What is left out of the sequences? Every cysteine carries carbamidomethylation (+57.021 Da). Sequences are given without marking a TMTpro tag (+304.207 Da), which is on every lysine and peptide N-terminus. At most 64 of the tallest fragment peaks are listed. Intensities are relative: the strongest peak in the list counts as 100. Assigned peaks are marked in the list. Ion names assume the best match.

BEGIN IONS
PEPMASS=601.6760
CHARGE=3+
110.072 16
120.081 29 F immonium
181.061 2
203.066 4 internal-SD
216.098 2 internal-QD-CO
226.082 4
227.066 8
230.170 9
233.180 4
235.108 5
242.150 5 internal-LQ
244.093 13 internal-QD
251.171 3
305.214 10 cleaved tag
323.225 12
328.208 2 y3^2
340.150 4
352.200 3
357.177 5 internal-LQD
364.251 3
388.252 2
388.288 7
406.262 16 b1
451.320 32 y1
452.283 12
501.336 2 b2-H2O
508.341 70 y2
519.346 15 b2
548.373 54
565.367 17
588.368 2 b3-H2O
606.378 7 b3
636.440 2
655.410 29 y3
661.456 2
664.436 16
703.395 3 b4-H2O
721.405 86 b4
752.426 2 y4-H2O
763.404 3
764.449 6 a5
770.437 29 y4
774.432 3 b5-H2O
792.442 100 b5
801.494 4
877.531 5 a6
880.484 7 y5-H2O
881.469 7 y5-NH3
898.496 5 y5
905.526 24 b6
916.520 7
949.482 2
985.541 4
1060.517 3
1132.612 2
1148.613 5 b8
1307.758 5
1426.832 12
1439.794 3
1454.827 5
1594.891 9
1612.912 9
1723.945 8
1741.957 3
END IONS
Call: TISDALQDFGK
Reliability: 99%
Modifications: only the fixed ones | Explained intensity: 66% | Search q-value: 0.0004 | Measured neutral mass: 1802.006 Da | Order not shown by the fragments: none

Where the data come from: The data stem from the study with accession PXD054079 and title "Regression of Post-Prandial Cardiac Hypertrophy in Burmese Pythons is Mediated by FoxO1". The sample analysed here came from Python bivittatus. Recorded for this sample: material: heart ventricle tissue; mixed: pooled feeding timepoints (TMT multiplex). The sample was digested using trypsin. Which instrument? Q Exactive HF-X. Fragments with a clear isotope pattern were recalculated as singly charged ions.